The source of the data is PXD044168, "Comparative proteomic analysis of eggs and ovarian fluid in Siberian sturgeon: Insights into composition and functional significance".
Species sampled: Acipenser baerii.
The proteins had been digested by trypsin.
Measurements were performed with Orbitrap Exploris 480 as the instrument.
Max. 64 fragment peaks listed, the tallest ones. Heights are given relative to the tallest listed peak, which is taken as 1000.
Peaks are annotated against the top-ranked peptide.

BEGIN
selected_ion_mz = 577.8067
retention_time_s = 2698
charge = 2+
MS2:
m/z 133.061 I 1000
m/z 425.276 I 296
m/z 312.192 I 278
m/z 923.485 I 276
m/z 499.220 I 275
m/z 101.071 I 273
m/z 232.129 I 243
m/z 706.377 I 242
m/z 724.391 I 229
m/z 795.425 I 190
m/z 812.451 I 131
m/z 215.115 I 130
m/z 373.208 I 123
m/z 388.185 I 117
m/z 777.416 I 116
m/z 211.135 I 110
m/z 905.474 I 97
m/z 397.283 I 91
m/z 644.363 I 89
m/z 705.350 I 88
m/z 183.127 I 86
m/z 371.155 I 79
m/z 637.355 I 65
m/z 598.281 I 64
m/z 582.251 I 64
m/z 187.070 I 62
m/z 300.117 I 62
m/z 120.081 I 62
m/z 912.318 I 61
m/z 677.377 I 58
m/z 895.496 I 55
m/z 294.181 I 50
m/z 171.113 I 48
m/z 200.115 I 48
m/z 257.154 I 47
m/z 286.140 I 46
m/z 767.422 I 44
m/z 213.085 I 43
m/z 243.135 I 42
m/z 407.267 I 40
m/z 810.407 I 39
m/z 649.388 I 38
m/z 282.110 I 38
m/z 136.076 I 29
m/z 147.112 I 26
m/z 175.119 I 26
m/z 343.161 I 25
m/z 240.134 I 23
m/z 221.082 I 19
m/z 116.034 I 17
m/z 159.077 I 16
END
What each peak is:
y1 133.061
b4 425.276
b3 312.192
b9 923.485
imm Q 101.071
y2 232.129
b7-H2O 706.377
b7 724.391
b8 795.425
b8-H2O 777.416
b9-H2O 905.474
a4 397.283
int. PDSA 371.155
b6 637.355
int. PDSAQV 598.281
int. PDS 300.117
b3-H2O 294.181
a2 171.113
int. PD 213.085
b4-H2O 407.267
int. PDS-H2O 282.110
y3-NH3 343.161
y1-NH3 116.034
int. SA 159.077
Rank 1: TPLLPDSAQVN, low, 50% / TPILPDSAQVN, low, 50%
Observed mass: 1153.599 Da